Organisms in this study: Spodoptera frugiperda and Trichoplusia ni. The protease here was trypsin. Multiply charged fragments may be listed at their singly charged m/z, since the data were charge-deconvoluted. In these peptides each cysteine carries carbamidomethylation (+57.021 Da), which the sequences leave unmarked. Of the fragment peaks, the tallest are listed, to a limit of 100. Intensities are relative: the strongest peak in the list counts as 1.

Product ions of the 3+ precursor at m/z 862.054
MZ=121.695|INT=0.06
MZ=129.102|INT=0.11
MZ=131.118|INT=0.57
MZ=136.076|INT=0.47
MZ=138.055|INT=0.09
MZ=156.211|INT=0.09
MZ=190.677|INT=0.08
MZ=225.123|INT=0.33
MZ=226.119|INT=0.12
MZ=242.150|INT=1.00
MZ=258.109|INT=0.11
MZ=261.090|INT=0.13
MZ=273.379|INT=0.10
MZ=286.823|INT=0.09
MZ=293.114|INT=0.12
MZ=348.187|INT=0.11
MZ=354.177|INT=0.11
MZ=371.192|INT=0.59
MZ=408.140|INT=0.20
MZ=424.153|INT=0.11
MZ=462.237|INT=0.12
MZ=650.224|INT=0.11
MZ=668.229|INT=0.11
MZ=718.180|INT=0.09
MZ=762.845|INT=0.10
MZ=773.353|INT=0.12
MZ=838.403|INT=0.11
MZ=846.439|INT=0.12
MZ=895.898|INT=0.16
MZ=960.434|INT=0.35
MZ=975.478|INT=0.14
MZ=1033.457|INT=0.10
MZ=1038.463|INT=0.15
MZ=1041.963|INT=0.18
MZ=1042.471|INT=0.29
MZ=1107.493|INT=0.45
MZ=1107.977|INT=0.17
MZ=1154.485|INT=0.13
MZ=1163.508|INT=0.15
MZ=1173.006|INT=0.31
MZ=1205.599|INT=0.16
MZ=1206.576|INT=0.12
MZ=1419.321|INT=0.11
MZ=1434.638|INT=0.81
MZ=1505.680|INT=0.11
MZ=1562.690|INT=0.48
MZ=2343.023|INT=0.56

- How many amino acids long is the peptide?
  Residue count: 21.

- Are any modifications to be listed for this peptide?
  No modification to report.

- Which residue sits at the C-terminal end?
  Lysine (K).

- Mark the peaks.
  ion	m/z
y3 +SNK	348.19
y4 +N	462.24
y7 +REV	846.44
y8 +E	975.48
y10 +TE	1205.60
y12 +ND	1434.64
y13 +Q	1562.69
y14++ +I	838.40
y15++ +D	895.90
y16++ +E	960.43
y17++ +Y	1041.96
y18++ +M	1107.49
y19 +E	2343.02
b2 +LQ	242.15
b3 +E	371.19
y1-H2O	129.10
y13-NH3++	773.35
y17-NH3++	1033.46
y19-NH3++	1163.51
b2-NH3	225.12
internal QE	258.11
internal EM	261.09
internal YE	293.11
internal YED	408.14
internal EMY	424.15
Y immonium	136.08
y17++ isotope	1042.47

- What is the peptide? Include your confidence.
  LQEMYEDIQNDTEEREVNSNK
Confidence in the match: 0.99

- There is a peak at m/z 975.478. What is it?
  Ion y8 is the peak at m/z 975.478: the last 8 residues (EREVNSNK), charge 1+.

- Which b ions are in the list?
  b2 and b3.

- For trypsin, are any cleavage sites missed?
  Yes: after R15 (1 in all).

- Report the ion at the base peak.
  m/z 242.150 is labelled b2, which refers to the first 2 residues (LQ), charge 1+.